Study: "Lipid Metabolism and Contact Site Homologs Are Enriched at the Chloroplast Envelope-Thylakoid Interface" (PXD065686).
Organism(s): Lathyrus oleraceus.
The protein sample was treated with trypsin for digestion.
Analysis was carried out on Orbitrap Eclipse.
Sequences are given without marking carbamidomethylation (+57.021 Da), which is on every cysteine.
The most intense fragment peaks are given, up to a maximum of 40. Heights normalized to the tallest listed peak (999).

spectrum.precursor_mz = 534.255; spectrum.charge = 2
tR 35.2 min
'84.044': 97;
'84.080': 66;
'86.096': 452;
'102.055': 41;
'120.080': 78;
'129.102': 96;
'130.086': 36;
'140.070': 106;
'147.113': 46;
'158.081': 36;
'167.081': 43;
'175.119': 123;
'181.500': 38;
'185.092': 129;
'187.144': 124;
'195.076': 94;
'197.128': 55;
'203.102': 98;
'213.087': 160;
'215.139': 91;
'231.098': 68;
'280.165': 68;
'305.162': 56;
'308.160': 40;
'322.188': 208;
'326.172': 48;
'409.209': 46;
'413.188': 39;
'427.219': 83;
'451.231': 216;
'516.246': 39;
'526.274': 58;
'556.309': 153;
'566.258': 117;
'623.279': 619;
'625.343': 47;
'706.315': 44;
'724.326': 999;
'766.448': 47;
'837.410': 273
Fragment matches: {"y6": 724.326, "y5": 623.279, "imm(L/I)": 86.096, "y7": 837.410, "y3": 451.231, "y2": 322.188, "b2-H2O": 213.087, "int TI-CO": 187.144, "y1": 175.119, "y4": 566.258, "a2": 203.102, "imm(E-H2O)": 84.044, "int TI": 215.139, "b4-H2O": 427.219, "imm(F)": 120.080, "b2": 231.098, "y2-NH3": 305.162, "int TI-H2O": 197.128, "b3-H2O": 326.172, "y6-H2O": 706.315, "a1": 102.055}
First choice: ETITGDEFR
Confidence: near certain, 99%
Mods: none; Monoisotopic mass: 1066.4931 Da; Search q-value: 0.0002; From protein: ATP-dependent zinc metalloprotease FTSH 2 (KIW84_014159, A0A9D5BMB7); Protein's organism: Pisum sativum; Stretches of unproven order: E1-T2